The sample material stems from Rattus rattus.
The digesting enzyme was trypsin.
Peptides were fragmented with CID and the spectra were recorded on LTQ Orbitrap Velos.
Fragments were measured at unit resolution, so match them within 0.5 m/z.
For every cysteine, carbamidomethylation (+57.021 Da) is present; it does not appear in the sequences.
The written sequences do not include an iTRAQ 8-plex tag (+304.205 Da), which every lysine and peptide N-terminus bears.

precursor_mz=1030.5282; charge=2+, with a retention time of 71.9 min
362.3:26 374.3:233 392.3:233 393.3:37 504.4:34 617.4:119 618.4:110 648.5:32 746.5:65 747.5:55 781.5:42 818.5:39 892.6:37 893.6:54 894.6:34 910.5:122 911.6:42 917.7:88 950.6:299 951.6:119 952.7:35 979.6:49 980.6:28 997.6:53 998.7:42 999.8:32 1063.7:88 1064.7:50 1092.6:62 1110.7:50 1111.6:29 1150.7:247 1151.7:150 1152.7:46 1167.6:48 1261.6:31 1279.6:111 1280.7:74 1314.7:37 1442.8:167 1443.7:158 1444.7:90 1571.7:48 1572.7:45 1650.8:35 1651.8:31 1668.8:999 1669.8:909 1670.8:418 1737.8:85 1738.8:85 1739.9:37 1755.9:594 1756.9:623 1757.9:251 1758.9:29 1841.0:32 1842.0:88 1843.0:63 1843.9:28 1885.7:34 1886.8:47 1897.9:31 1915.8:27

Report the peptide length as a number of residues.
It contains 15 residues.

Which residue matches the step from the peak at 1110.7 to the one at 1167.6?
The gap amounts to 56.9; the matching residue is glycine (G) at residue mass 57.0.

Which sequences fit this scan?
* SPEYESLGFELTVER, 99%

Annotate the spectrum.
392.3 -> b1 | 393.3 -> b1 M+1 | 504.4 -> y4 | 617.4 -> y5 | 618.4 -> b3 | 746.5 -> y6 | 781.5 -> b4 | 892.6 -> b5-H2O | 893.6 -> y7 | 894.6 -> y7 M+1 | 910.5 -> b5 | 911.6 -> b5 M+1 | 950.6 -> y8 | 951.6 -> y8 M+1 | 979.6 -> b6-H2O | 980.6 -> b6-H2O M+1 | 997.6 -> b6 | 998.7 -> b6 M+1 | 1063.7 -> y9 | 1064.7 -> y9 M+1 | 1092.6 -> b7-H2O | 1110.7 -> b7 | 1111.6 -> b7 M+1 | 1150.7 -> y10 | 1151.7 -> y10 M+1 | 1167.6 -> b8 | 1261.6 -> y11-H2O | 1279.6 -> y11 | 1280.7 -> y11 M+1 | 1314.7 -> b9 | 1442.8 -> y12 | 1571.7 -> y13 | 1572.7 -> y13 M+1 | 1650.8 -> y14-H2O | 1668.8 -> y14 | 1669.8 -> y14 M+1